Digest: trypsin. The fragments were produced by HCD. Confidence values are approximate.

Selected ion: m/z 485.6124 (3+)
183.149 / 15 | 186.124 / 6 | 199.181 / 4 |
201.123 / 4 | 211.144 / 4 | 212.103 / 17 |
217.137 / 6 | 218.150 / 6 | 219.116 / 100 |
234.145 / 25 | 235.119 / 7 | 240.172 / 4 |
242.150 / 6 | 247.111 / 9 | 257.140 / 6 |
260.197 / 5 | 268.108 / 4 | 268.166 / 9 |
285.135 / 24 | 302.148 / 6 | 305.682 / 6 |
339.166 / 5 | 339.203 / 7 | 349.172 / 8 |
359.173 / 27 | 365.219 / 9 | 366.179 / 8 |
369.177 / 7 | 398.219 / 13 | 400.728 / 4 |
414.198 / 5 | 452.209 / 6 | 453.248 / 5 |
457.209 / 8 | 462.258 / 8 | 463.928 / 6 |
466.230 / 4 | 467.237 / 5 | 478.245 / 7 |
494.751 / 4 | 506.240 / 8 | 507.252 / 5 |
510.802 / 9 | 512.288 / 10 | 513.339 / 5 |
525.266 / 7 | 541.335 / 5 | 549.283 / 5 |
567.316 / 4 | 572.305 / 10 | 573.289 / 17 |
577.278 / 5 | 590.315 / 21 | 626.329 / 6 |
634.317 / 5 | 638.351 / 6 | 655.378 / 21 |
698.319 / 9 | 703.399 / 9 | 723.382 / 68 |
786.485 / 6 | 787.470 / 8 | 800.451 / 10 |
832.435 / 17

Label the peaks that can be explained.
y2 +SK 234.145, y3 +D 349.172, y4 +L 462.258, y5 +Q 590.315, y6 +L 703.399, y7 +P 800.451, y7^2+ 400.728, b5 541.335, b6 +N 655.378, y5-18 572.305, y5-17 573.289, b6-17 638.351, a5 513.339, internal PLQ 339.203, internal EGLN 414.198, internal NPLQ 453.248, internal PLQLD 567.316

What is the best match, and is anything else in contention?
1. LKEGLNPLQLDSK, probability 0.99
Probably co-isolated: M[+15.9949]VPNFFAK/2 at m/z 485.25, with y2 218.150, b2 247.111, y3 365.219, y4 512.288, y5 626.329, y6 723.382